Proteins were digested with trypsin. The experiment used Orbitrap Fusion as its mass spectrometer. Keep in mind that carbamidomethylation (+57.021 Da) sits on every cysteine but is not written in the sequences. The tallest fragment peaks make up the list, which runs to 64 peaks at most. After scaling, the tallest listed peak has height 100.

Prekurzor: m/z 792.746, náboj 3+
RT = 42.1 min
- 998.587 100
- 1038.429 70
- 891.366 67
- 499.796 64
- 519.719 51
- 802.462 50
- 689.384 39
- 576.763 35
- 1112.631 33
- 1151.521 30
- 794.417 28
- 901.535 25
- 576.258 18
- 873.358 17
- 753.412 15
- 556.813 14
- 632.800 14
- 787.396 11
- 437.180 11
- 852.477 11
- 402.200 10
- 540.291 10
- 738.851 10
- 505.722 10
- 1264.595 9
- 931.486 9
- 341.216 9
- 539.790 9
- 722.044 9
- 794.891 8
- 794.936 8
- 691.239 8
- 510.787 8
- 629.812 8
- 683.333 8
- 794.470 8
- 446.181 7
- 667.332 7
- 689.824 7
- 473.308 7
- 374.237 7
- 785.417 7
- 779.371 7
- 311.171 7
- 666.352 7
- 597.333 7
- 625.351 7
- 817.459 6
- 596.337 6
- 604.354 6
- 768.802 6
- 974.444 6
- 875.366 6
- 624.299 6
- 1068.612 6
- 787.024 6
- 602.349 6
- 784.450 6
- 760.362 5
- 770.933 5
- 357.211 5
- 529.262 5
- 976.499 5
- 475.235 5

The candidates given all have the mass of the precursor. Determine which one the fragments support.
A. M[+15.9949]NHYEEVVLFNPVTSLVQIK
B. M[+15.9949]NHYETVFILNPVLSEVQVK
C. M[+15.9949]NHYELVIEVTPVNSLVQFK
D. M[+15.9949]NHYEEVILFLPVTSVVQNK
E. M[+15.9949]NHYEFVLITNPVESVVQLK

Select B (M[+15.9949]NHYETVFILNPVLSEVQVK).

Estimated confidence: 99%
Peak assignments: internal NPV (311.171) | internal ILN (341.216) | y_3-NH3 (357.211) | y_3 (374.237) | b_7-H2O++ (437.180) | b_7++ (446.181) | y_4 (473.308) | y_9++ (499.796) | b_8++ (519.719) | y_10++ (556.813) | b_9++ (576.258) | y_5 (602.349) | y_11-H2O++ (604.354) | b_10-NH3++ (624.299) | internal PVLSEV (625.351) | b_10++ (632.800) | y_6 (689.384) | b_11++ (689.824) | b_5 (691.239) | b_13-NH3++ (779.371) | y_7-H2O (784.450) | y_7 (802.462) | b_7-H2O (873.358) | b_7 (891.366) | y_8 (901.535) | y_9 (998.587) | b_8 (1038.429) | y_10 (1112.631) | b_9 (1151.521) | b_10 (1264.595)